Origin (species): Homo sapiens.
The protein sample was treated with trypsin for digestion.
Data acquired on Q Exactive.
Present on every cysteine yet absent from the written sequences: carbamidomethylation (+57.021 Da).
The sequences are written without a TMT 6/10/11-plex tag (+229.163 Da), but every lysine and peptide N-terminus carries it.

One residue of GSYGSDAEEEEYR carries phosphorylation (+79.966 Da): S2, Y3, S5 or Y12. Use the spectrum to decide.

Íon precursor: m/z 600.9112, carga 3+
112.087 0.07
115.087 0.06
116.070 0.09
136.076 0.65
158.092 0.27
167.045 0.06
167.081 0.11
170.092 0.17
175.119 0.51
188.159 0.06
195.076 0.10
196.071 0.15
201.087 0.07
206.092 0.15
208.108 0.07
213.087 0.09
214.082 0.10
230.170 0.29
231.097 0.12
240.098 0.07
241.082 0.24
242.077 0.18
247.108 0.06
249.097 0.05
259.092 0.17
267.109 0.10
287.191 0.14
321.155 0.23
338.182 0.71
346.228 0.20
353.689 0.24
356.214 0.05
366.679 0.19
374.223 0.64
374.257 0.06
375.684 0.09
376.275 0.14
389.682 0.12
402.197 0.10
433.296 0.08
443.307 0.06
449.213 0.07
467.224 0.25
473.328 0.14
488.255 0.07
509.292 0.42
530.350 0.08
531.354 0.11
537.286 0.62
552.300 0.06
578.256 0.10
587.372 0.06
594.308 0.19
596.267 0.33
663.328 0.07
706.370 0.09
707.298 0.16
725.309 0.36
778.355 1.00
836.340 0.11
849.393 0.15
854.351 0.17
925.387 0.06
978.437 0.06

S5 accounts for b3 at 537.286 and b4 at 594.308, which Y3 cannot do. ion(s): b2 at 374.223, b3 at 537.286 and b4 at 594.308 | fits: S5 | does not fit: S2. S5, not Y12, is consistent with y2 at 338.182, y4 at 596.267 and y5 at 725.309. S5 bears the modification, and the peptide is GSYGS[+79.9663]DAEEEEYR.

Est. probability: 0.99
Annotation: {"imm R-NH3": 112.09, "imm Y": 136.08, "y1-NH3": 158.09, "y1": 175.12, "AE internal": 201.09, "cleaved tag": 230.17, "EE-CO internal": 231.10, "EE-H2O internal": 241.08, "EE internal": 259.09, "b1": 287.19, "y2-NH3": 321.16, "y2": 338.18, "a2": 346.23, "b2-H2O": 356.21, "b2": 374.22, "y3-H2O": 449.21, "y3": 467.22, "a3": 509.29, "b3": 537.29, "y4-H2O": 578.26, "b4": 594.31, "y4": 596.27, "b5-H3PO4": 663.33, "y5-H2O": 707.30, "y5": 725.31, "b6-H3PO4": 778.36, "y6-H2O": 836.34, "b7-H3PO4": 849.39, "y6": 854.35, "y7": 925.39, "b8-H3PO4": 978.44}